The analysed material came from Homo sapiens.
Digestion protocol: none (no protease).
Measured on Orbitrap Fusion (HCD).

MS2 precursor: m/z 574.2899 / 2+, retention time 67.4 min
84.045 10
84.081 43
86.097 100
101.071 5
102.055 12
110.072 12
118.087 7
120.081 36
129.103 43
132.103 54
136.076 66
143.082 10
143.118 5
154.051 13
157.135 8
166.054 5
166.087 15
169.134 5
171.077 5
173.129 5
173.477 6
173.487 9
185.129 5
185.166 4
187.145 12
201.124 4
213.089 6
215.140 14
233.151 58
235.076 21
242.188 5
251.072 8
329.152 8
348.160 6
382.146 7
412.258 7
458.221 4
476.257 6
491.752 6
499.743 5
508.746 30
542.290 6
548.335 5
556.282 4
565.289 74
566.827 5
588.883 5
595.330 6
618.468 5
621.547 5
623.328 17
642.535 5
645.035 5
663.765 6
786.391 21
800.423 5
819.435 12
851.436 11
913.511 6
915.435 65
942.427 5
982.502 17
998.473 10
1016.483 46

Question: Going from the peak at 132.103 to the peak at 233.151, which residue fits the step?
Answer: A gap of 101.048 fits threonine (T), residue mass 101.048.

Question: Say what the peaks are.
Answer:
84.045 → immonium E-H2O
84.081 → immonium K-NH3
86.097 → immonium L/I
102.055 → immonium E
120.081 → immonium F
132.103 → y1
136.076 → immonium Y
173.129 → int(LS-CO)
201.124 → int(LS)
215.140 → y2-H2O
233.151 → y2
235.076 → int(SM(+15.99))
242.188 → b2
348.160 → int(LSM(+15.99))
382.146 → int(SM(+15.99)F)
412.258 → b4-CH4SO
458.221 → b7^2
476.257 → b4
499.743 → b8-H2O^2
508.746 → b8^2
542.290 → precursor-CH4SO^2
565.289 → precursor-H2O^2
595.330 → a5
623.328 → b5
786.391 → b6
851.436 → b7-CH4SO
915.435 → b7
998.473 → b8-H2O
1016.483 → b8

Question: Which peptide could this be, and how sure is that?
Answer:
  KLSM(+15.99)FYETL: 0.99

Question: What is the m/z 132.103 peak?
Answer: mz=132.103; ion=y1; description=the last residue (L), charge 1+

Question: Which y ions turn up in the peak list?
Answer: y1 and y2.

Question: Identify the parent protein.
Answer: InaD-like protein (PATJ, Q8NI35), residues 34 to 42.

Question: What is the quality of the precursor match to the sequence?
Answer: The calculated m/z is 574.2888, so the error is +1.9 ppm.